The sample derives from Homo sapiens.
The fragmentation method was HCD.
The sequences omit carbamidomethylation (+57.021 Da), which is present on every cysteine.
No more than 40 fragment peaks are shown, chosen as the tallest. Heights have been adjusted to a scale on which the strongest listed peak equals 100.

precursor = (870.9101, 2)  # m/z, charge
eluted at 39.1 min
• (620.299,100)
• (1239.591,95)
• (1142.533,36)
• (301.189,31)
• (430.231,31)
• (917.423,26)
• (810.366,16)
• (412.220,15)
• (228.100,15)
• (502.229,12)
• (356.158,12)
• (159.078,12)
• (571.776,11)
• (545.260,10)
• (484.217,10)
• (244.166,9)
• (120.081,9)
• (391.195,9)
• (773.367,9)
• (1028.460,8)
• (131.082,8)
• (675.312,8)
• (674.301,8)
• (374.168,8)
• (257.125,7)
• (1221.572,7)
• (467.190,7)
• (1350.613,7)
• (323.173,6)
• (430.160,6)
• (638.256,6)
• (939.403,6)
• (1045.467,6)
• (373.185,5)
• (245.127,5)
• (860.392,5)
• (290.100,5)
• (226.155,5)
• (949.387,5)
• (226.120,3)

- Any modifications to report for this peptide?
  None to report.

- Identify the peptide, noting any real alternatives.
    SGTQQPPQGSVEDEGPK - confident, 99%

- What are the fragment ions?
  131.082,internal GT-CO
159.078,internal GT
226.120,internal QP
226.155,y2-H2O
228.100,b3-H2O
244.166,y2
257.125,internal QQ
301.189,y3
323.173,internal QPP
356.158,b4-H2O
374.168,b4
412.220,y4-H2O
430.231,y4
484.217,b5-H2O
502.229,b5
545.260,y5
571.776,y11 2+
620.299,y12 2+
674.301,y6
773.367,y7
860.392,y8
917.423,y9
1028.460,y10-NH3
1142.533,y11
1221.572,y12-H2O
1239.591,y12
1350.613,y13-NH3

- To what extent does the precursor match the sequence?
  The deviation from the calculated m/z of 870.9054 is +5.4 ppm.

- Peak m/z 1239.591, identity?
  What appears at m/z 1239.591 is y12, namely the last 12 residues (PPQGSVEDEGPK), charge 1+.

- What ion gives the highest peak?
  Identity of m/z 620.299: y12 2+ - the last 12 residues (PPQGSVEDEGPK), charge 2+.

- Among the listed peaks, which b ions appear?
  b4 and b5.